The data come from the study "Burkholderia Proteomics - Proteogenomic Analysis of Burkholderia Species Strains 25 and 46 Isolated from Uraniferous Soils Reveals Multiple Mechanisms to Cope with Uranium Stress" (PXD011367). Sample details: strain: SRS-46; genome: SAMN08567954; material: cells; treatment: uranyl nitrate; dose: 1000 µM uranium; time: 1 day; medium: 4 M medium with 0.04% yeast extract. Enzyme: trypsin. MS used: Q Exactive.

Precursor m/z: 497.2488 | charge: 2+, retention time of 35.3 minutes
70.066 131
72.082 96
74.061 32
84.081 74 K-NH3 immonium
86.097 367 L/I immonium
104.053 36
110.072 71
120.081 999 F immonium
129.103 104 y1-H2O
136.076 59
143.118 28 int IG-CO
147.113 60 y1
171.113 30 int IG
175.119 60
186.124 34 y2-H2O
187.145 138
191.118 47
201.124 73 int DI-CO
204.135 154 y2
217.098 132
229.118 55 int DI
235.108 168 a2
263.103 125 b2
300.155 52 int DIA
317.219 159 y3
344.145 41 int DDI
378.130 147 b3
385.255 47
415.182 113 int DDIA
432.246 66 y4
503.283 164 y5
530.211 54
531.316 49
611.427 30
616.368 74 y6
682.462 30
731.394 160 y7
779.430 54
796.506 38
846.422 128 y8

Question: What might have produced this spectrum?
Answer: FDDIADIGK [very high, 99%]

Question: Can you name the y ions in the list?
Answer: y1, y2, y3, y4, y5, y6, y7 and y8.

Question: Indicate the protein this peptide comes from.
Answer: Ankyrin repeat-containing protein (NCTC10661_00625, A0AAE8T120, Burkholderia cepacia), residues 43 to 51; number of other genes with the same peptide: 14.

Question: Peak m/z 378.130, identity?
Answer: Assignment for m/z 378.130: b3, i.e. the first 3 residues (FDD), charge 1+.

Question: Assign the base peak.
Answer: m/z 120.081 = F immonium; the immonium ion of phenylalanine.